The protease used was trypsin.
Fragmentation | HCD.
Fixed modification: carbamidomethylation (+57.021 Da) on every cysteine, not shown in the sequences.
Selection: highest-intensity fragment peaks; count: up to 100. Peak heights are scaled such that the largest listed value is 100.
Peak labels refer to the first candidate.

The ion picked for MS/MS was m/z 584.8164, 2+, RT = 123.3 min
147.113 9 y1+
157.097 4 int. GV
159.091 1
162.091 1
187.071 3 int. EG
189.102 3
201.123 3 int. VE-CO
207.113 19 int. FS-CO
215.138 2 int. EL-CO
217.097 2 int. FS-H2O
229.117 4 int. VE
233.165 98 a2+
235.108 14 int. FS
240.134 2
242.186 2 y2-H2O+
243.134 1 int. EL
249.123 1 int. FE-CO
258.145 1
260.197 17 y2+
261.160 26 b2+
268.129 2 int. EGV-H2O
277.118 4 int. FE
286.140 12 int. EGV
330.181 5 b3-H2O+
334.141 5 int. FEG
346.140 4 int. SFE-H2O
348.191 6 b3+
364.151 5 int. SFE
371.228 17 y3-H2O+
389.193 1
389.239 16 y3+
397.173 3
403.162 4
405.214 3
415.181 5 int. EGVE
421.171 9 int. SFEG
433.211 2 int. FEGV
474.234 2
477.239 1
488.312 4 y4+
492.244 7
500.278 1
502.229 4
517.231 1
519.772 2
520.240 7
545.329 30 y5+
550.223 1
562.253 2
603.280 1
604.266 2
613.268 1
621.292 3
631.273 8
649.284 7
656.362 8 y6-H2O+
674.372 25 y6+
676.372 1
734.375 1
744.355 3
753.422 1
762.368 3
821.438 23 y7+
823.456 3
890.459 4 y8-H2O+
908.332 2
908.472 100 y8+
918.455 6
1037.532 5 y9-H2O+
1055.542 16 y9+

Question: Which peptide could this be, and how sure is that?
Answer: {"LFSFEGVELK": "very strong"}